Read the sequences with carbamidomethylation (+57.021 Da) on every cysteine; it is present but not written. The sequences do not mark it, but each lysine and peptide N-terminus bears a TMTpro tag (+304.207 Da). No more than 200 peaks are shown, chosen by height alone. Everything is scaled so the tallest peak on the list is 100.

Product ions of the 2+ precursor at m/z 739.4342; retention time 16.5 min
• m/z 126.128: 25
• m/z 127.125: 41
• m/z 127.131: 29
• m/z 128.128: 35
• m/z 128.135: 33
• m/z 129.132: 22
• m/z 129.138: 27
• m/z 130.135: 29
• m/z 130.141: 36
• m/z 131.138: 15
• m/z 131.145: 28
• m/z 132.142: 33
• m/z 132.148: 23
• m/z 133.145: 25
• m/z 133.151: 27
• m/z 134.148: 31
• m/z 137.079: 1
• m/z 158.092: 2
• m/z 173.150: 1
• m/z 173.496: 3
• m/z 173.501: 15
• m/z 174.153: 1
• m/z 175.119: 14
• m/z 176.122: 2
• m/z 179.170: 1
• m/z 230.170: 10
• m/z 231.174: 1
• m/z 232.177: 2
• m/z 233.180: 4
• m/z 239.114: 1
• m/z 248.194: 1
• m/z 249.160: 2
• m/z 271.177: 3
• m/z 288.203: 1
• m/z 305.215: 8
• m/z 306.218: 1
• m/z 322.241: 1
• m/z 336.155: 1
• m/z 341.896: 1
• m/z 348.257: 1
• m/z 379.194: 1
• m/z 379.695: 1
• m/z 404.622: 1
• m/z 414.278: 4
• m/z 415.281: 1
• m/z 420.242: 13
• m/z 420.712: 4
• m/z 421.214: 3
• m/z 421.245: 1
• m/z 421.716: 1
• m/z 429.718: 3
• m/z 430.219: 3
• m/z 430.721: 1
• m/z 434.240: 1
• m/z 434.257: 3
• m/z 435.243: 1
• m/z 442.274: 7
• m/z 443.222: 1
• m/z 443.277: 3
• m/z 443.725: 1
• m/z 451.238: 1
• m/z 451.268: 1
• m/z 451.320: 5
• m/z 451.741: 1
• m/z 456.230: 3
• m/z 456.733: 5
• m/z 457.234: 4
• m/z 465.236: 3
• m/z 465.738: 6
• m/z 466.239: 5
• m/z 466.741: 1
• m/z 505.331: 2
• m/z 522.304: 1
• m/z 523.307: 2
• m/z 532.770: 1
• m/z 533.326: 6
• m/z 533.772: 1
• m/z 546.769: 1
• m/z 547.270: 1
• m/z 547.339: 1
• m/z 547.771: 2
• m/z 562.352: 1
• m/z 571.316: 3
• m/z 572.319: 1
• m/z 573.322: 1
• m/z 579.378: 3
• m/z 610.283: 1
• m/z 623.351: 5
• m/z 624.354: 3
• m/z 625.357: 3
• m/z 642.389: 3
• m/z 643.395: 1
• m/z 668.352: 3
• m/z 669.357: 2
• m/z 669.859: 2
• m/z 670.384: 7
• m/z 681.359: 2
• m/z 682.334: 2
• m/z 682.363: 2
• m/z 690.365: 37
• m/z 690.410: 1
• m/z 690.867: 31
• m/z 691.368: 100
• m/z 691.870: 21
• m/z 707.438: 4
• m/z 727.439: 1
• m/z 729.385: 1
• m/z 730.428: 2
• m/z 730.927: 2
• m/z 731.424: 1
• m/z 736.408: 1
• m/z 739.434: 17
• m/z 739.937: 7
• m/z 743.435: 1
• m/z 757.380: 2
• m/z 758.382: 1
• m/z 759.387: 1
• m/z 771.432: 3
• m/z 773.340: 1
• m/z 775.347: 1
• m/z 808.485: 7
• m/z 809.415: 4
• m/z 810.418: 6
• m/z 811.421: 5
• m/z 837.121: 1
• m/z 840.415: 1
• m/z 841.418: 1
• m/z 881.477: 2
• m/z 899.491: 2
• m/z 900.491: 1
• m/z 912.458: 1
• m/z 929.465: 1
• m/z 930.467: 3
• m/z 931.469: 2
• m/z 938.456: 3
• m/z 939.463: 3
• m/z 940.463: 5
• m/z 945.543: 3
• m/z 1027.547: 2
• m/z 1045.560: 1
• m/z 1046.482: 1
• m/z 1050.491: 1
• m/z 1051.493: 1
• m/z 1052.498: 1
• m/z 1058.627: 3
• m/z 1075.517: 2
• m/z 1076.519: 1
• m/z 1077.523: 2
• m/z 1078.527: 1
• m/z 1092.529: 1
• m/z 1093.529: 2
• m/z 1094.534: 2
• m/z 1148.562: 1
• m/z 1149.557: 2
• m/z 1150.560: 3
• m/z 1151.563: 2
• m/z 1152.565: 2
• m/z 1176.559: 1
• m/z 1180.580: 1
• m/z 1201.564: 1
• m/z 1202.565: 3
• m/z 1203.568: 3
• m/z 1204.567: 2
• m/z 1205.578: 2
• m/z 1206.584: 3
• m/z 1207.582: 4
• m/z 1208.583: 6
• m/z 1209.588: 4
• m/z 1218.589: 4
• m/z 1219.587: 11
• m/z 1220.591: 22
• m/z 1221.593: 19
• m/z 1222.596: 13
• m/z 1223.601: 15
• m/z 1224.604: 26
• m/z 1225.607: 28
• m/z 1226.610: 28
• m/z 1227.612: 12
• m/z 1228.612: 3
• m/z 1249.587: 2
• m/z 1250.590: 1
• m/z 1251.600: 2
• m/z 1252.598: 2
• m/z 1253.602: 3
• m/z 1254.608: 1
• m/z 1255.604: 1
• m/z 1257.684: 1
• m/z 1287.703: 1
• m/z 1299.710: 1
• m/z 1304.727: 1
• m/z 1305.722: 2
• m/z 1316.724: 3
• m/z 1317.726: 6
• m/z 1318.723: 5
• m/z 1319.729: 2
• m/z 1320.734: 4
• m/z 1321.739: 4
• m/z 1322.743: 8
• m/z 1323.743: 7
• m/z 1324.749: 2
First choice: DLHTQQK
Reliability: 0.90
Modified residues: only the fixed ones; Molecular formula: C52[13C]14H110N14[15N]4O19; Theoretical neutral mass: 1476.8546 Da; Precursor error: -0.5 ppm; Backbone bonds with an ion: 6 of 6; Protein match: Protein LZIC (Lzic, Q5PQN7); Location: 125-131; Taxon: Rattus norvegicus; Observed mass: 1476.854 Da; Order taken from the database: none
Fragment annotation:
mz,ion
126.128,tag reporter
127.125,tag reporter
127.131,tag reporter
128.128,tag reporter
128.135,tag reporter
129.132,tag reporter
129.138,tag reporter
130.135,tag reporter
130.141,tag reporter
131.138,tag reporter
131.145,tag reporter
132.142,tag reporter
132.148,tag reporter
133.145,tag reporter
133.151,tag reporter
134.148,tag reporter
305.215,whole tag
306.218,whole tag isotope
420.242,b1
421.245,b1 isotope
451.320,y1
505.331,a2
533.326,b2
562.352,y2-NH3
579.378,y2
642.389,a3
643.395,a3 isotope
670.384,b3
690.410,y3-NH3
707.438,y3
730.428,prec-H2O^2
730.927,prec-H2O^2 isotope
731.424,prec-H2O^2 2nd isotope
739.434,prec^2
739.937,prec^2 isotope
743.435,a4
771.432,b4
808.485,y4
881.477,b5-H2O
899.491,b5
900.491,b5 isotope
945.543,y5
1027.547,b6
1058.627,y6

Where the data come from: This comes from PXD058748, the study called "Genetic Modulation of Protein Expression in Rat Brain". Sample species: Rattus norvegicus. For digestion, trypsin was used. Instrument: Orbitrap Fusion; fragmentation: HCD.